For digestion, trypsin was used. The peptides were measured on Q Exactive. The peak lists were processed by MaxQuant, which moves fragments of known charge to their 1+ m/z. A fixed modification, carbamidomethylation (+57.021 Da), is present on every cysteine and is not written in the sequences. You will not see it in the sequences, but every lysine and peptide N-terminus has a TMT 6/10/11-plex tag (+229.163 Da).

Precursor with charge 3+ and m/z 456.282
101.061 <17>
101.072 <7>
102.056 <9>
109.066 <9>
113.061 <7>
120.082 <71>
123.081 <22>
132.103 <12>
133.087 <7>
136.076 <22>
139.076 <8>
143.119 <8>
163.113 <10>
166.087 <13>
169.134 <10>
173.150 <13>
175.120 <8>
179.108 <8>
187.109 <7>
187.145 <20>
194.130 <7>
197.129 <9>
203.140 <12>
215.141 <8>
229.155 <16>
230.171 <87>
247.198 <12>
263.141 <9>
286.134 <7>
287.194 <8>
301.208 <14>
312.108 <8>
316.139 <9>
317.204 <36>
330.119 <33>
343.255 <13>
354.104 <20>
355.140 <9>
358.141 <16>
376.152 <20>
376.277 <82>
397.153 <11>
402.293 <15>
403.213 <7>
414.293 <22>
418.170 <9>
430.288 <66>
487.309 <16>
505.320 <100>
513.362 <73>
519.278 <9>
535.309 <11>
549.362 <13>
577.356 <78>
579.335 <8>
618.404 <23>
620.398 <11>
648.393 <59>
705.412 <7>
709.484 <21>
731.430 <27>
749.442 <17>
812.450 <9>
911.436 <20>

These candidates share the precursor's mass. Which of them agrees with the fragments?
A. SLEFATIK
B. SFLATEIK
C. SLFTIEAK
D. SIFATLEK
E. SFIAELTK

Select D (SIFATLEK).

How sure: secure, 99%
Peak annotations: 102.06 (immonium E), 120.08 (immonium F), 187.15 (internal-TL-28), 197.13 (internal-TL-18), 215.14 (internal-TL), 230.17 (cleaved tag), 317.20 (b1), 376.28 (y1), 402.29 (a2), 430.29 (b2), 487.31 (y2-18), 505.32 (y2), 549.36 (a3), 577.36 (b3), 618.40 (y3), 620.40 (a4), 648.39 (b4), 731.43 (b5-18), 749.44 (b5)